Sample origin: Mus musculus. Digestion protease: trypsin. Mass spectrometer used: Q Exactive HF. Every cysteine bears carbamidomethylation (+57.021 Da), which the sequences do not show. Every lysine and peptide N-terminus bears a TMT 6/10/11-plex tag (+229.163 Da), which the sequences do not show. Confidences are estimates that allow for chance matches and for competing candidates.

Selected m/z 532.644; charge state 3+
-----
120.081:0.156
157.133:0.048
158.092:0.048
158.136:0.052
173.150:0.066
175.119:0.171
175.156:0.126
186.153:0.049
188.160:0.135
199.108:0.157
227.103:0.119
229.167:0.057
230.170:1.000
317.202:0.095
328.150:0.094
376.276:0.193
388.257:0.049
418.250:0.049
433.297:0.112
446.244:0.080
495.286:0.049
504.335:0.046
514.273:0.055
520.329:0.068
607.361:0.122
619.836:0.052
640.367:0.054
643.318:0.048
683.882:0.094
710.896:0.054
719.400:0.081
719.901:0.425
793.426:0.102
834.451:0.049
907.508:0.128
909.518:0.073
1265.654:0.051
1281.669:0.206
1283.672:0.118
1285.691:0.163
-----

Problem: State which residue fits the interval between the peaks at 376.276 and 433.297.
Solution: Between the peaks lies a gap of 57.021, matching glycine (G), for which the residue mass is 57.021.

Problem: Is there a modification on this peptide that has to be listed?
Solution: No, nothing to report.

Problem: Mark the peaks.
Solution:
376.276 → y(1) +K
433.297 → y(2) +G
520.329 → y(3) +S
607.361 → y(4) +S
793.426 → y(6) +GE
640.367 → y(8)²⁺ +EK
317.202 → b(1) +S
446.244 → b(2) +E
495.286 → b(5)²⁺ +KGE
418.250 → a(2)
230.170 → whole tag

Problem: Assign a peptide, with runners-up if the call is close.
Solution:
* SEKGESSGK, probability 99%

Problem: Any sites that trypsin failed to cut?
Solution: Count: 1. Location: after K3.

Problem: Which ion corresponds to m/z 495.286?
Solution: The signal at m/z 495.286 is annotated b(5)²⁺: the first 5 residues (SEKGE), charge 2+.